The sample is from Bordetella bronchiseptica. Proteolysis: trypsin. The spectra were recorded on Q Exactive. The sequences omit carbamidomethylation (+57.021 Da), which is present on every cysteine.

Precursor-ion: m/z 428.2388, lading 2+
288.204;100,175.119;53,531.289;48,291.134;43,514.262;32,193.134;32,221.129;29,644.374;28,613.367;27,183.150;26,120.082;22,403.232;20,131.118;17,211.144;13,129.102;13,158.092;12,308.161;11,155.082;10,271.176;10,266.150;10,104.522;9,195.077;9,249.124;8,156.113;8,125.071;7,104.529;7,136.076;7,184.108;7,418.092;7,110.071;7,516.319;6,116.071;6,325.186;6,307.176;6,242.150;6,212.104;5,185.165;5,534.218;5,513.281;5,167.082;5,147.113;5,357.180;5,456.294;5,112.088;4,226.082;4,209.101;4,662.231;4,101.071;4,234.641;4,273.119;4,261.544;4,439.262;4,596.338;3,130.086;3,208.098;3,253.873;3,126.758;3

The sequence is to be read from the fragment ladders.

Precursor m/z 428.2388 at 2+ works out to 854.463 Da neutral mass.

From a start of water plus a proton (19.018), the y ions read from the C-terminal end:
y1 175.119: +156.101 = R
y2 288.204: +113.085 = L/I
y3 403.232: +115.028 = D
y4 531.289: +128.057 = Q
y5 644.374: +113.085 = L/I
Gap from the last y ion to MH+: 211.10 = maybe N + P; order not shown

The b ladder begins at 1.007 (a proton) and is read from the N-terminus:
b2 212.104: +211.097 = maybe N + P; order not shown
b3 325.186: +113.082 = L/I

What the steps support is [211.097 Da]LQDLR; they leave the rest open. Leu and Ile weigh the same, so both are written L.

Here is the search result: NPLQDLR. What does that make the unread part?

NP accounts for the 211.097 gap (calc. 211.096).
Total: 854.461 Da calculated, 854.463 Da from the precursor.

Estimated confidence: 99%
Peaks accounted for:
101.07 immonium Q
112.09 immonium R-NH3
158.09 y_1-NH3+
175.12 y_1+
183.15 int PL-CO
184.11 a_2+
195.08 b_2-NH3+
211.14 int PL
212.10 b_2+
242.15 int LQ
266.15 y_4++
271.18 y_2-NH3+
288.20 y_2+
307.18 b_3-H2O+
308.16 b_3-NH3+
325.19 b_3+
357.18 int LQD
403.23 y_3+
513.28 y_4-H2O+
514.26 y_4-NH3+
531.29 y_4+
644.37 y_5+